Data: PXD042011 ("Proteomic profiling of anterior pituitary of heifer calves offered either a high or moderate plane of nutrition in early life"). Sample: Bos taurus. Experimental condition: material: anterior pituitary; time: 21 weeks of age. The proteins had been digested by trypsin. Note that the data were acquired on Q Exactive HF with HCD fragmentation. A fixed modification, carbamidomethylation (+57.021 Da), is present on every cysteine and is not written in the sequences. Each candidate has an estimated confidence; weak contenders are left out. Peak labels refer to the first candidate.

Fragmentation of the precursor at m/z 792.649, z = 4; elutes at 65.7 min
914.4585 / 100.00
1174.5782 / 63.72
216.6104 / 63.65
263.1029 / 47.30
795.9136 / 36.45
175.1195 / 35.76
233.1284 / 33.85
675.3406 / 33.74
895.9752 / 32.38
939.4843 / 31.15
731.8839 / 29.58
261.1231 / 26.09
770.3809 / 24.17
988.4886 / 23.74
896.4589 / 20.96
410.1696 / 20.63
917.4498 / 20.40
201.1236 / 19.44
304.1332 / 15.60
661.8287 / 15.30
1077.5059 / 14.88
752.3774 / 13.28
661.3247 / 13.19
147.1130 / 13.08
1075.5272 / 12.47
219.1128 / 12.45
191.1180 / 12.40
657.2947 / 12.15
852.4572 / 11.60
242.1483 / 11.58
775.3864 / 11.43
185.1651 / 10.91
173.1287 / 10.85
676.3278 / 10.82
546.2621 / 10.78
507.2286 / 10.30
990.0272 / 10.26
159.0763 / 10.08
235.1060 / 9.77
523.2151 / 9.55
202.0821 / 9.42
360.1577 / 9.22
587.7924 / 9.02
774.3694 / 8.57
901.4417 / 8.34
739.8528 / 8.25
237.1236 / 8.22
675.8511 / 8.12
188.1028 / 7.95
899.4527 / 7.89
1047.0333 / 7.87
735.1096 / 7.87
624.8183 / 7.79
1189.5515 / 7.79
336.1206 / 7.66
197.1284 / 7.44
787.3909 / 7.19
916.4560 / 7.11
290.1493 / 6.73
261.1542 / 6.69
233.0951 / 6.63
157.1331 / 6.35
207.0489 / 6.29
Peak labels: y1 +R 175.12, y11++ 624.82, y13++ +IT 731.88, y14++ +Q 795.91, y15++ +L 852.46, y16++ +S 895.98, y17++ +S 939.48, y18++ +T 990.03, y19++ +N 1047.03, b2 +FA 219.11, b3 +A 290.15, b6 +EHT 657.29, b7 +I 770.38, b8 +F 917.45, b9 +A 988.49, b10 +S 1075.53, b11 +N 1189.55, y14-NH3++ 787.39, b7-H2O 752.38, b8-H2O 899.45, b17-NH3++ 901.44, a2 191.12
ID: FAAEHTIFASNTSSLQITSLANSTTRQDR
Probability: 0.99
PTMs: none
Calculated monoisotopic mass: 3166.5643 Da
Explained intensity: 34%
Backbone bonds with an ion: 15 of 28
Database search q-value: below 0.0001
Precursor neutral mass: 3166.567 Da
Order not fixed by the main ion series: F1-A2, E4-T6, I17-T18, S19-D28